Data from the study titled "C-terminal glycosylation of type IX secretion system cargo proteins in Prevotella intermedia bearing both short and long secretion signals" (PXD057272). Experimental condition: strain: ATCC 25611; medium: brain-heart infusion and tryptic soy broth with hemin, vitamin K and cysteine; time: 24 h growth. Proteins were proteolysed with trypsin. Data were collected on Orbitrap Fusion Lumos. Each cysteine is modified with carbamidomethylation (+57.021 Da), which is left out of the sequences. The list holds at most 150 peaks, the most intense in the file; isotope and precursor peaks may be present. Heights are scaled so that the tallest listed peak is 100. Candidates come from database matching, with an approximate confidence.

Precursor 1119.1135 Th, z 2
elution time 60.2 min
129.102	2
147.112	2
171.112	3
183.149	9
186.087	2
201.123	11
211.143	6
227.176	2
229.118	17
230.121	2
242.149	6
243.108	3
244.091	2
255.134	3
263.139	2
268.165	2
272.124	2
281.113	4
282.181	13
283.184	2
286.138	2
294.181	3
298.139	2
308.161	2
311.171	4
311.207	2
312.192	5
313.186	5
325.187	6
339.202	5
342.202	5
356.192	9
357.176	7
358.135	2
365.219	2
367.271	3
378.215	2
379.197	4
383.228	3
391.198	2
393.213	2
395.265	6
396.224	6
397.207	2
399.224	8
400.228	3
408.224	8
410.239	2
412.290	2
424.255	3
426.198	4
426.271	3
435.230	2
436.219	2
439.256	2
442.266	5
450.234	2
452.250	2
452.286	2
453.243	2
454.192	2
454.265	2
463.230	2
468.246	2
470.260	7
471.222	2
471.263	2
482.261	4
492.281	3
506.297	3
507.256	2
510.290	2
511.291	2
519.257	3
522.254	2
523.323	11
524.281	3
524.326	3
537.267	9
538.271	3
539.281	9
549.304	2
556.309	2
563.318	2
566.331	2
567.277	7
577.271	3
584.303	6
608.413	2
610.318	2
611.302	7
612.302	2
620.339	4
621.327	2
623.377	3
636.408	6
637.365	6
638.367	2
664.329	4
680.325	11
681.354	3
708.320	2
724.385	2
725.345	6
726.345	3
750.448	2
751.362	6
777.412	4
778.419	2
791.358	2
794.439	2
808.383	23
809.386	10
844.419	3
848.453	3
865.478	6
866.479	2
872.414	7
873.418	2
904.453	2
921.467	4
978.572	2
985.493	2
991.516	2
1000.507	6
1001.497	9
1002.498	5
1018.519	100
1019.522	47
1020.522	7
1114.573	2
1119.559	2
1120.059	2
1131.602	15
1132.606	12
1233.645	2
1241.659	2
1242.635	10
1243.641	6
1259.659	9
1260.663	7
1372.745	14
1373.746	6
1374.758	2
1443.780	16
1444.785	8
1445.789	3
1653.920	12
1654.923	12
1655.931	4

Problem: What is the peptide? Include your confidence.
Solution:
#1 DILGANPIAIQIPIGAE(me)ENFK (confidence 90%)

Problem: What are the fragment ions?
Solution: 129.102 [y1-H2O], 147.112 [y1], 171.112 [internal-LG], 183.149 [internal-PI-CO], 186.087 [internal-AN], 201.123 [a2], 211.143 [internal-PI], 227.176 [internal-IL], 229.118 [b2], 230.121 [b2 M+1], 242.149 [internal-IQ], 243.108 [internal-GAN], 244.091 [internal-EN], 268.165 [internal-PIG], 272.124 [internal-GAE(me)], 282.181 [internal-PIA], 283.184 [internal-PIA M+1], 294.181 [y2], 313.186 [internal-AIQ], 325.187 [internal-NPI], 339.202 [internal-QIP], 342.202 [b3], 356.192 [internal-LGAN], 391.198 [y3-NH3], 395.265 [internal-PIAI], 396.224 [internal-ANPI], 399.224 [b4], 400.228 [b4 M+1], 408.224 [y3], 426.271 [internal-IAIQ], 442.266 [a5], 452.250 [b5-H2O], 452.286 [internal-IQIP], 470.260 [b5], 471.263 [b5 M+1], 482.261 [internal-PIGAE(me)], 519.257 [y4-H2O], 523.323 [internal-PIAIQ], 524.326 [internal-PIAIQ M+1], 537.267 [y4], 538.271 [y4 M+1], 556.309 [a6], 567.277 [b6-NH3], 584.303 [b6], 611.302 [internal-PIGAE(me)E], 612.302 [internal-PIGAE(me)E M+1], 621.327 [y11-H2O++], 636.408 [internal-PIAIQI], 664.329 [b7-NH3], 680.325 [y5], 681.354 [b7], 751.362 [y6], 777.412 [b8-NH3], 778.419 [b8-NH3 M+1], 791.358 [y7-NH3], 794.439 [b8], 808.383 [y7], 809.386 [y7 M+1], 848.453 [b9-NH3], 865.478 [b9], 866.479 [b9 M+1], 921.467 [y8], 1000.507 [y9-H2O], 1001.497 [y9-NH3], 1002.498 [y9-NH3 M+1], 1018.519 [y9], 1019.522 [y9 M+1], 1020.522 [y9 M+2], 1114.573 [y10-NH3], 1131.602 [y10], 1132.606 [y10 M+1], 1241.659 [y11-H2O], 1242.635 [y11-NH3], 1243.641 [y11-NH3 M+1], 1259.659 [y11], 1260.663 [y11 M+1], 1372.745 [y12], 1373.746 [y12 M+1], 1374.758 [y12 M+2], 1443.780 [y13], 1444.785 [y13 M+1], 1445.789 [y13 M+2], 1653.920 [y15], 1654.923 [y15 M+1], 1655.931 [y15 M+2]

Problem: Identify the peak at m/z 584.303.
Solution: The peak at m/z 584.303 is the ion b6, which here means the first 6 residues (DILGAN), charge 1+.

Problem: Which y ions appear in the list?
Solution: y1, y2, y3, y4, y5, y6, y7, y8, y9, y10, y11, y12, y13 and y15.

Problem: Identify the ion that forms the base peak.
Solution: That peak, m/z 1018.519, is y9: the last 9 residues (PIGAEENFK), charge 1+.